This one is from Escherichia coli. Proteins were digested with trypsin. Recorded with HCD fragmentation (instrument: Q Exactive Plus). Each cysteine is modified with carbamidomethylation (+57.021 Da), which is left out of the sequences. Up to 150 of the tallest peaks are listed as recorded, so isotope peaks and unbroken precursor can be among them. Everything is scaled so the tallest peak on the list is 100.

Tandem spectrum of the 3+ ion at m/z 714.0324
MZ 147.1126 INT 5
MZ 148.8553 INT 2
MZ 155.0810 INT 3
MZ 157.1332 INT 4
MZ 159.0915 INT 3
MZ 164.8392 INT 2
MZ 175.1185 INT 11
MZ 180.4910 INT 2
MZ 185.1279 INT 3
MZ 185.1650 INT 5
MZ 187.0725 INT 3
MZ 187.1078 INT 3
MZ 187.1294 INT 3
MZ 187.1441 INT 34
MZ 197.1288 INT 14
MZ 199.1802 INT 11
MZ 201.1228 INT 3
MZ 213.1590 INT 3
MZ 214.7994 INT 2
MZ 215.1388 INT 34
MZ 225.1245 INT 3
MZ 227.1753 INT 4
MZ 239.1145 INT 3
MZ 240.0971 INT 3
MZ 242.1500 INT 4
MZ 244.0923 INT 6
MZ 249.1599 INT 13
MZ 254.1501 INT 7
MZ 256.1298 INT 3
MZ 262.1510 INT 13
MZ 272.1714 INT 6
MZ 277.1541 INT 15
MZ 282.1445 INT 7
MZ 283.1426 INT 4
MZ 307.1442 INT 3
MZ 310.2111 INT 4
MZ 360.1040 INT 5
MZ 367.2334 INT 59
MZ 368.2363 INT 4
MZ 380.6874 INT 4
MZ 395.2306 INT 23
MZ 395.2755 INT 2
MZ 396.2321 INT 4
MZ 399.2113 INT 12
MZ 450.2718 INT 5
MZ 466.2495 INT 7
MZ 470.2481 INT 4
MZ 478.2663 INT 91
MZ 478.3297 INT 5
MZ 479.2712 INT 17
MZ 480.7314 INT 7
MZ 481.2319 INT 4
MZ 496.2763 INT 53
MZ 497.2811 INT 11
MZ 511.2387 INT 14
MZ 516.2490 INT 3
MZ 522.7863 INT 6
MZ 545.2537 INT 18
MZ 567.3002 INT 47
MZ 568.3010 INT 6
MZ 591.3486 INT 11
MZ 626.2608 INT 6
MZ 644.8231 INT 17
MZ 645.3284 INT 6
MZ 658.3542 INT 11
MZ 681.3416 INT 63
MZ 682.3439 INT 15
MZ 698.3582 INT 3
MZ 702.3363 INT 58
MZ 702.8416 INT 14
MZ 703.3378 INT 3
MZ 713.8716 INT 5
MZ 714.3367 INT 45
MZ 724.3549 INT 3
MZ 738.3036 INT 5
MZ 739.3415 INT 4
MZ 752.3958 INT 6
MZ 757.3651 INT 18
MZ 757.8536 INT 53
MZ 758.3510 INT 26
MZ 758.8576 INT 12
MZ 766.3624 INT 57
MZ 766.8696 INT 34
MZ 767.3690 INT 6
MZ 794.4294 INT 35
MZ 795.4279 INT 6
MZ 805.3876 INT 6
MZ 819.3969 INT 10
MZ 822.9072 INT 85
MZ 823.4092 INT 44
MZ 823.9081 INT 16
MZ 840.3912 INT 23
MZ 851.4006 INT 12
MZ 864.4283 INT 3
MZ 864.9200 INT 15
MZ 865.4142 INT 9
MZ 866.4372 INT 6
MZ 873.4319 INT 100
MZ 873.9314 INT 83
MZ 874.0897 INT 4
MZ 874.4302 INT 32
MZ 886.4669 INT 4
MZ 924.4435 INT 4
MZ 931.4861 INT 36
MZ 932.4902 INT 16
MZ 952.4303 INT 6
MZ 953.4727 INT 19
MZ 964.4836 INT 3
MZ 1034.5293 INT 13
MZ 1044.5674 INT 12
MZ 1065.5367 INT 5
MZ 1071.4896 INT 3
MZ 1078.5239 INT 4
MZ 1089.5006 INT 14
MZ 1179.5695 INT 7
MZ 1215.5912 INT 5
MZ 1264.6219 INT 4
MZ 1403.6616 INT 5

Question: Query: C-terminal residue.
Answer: The residue is arginine (R).

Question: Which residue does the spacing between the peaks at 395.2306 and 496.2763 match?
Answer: Gap: 101.0457 | Match: threonine (T) | Residue mass: 101.0477

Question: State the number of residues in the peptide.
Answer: Number of residues: 19.

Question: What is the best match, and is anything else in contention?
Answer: (pyro)-QGLITLQDDELHINPAHSR, probability 0.99

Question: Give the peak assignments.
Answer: y1 at 175.1185, internal IT-CO at 187.1441, internal IT-H2O at 197.1288, internal LI-CO at 199.1802, internal IT at 215.1388, internal LI at 227.1753, internal LQ at 242.1500, internal QD at 244.0923, a3 at 254.1501, y2 at 262.1510, b3 at 282.1445, internal NPA at 283.1426, internal DDE at 360.1040, a4 at 367.2334, a4 iso1 at 368.2363, b4 at 395.2306, b4 iso1 at 396.2321, y3 at 399.2113, y8²⁺ at 466.2495, y4 at 470.2481, b5-H2O at 478.2663, b5-H2O iso1 at 479.2712, b5 at 496.2763, b5 iso1 at 497.2811, y9²⁺ at 522.7863, y5 at 567.3002, y5 iso1 at 568.3010, b6-H2O at 591.3486, y11²⁺ at 644.8231, y11²⁺ iso1 at 645.3284, y6 at 681.3416, y6 iso1 at 682.3439, y12²⁺ at 702.3363, y12²⁺ iso1 at 702.8416, y12²⁺ iso2 at 703.3378, y13-H2O²⁺ at 757.3651, y13-NH3²⁺ at 757.8536, y13-NH3²⁺ iso1 at 758.3510, y13-NH3²⁺ iso2 at 758.8576, y13²⁺ at 766.3624, y13²⁺ iso1 at 766.8696, y13²⁺ iso2 at 767.3690, y7 at 794.4294, y7 iso1 at 795.4279, y14²⁺ at 822.9072, y14²⁺ iso1 at 823.4092, y14²⁺ iso2 at 823.9081, y15-H2O²⁺ at 864.4283, y15-NH3²⁺ at 864.9200, y15-NH3²⁺ iso1 at 865.4142, y15²⁺ at 873.4319, y15²⁺ iso1 at 873.9314, y15²⁺ iso2 at 874.4302, y8 at 931.4861, y8 iso1 at 932.4902, y9 at 1044.5674, y12 at 1403.6616

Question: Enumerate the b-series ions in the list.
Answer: b3, b4 and b5.

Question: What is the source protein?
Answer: Glycerol-3-phosphate acyltransferase (plsB, P0A7A7), residues 676 to 694.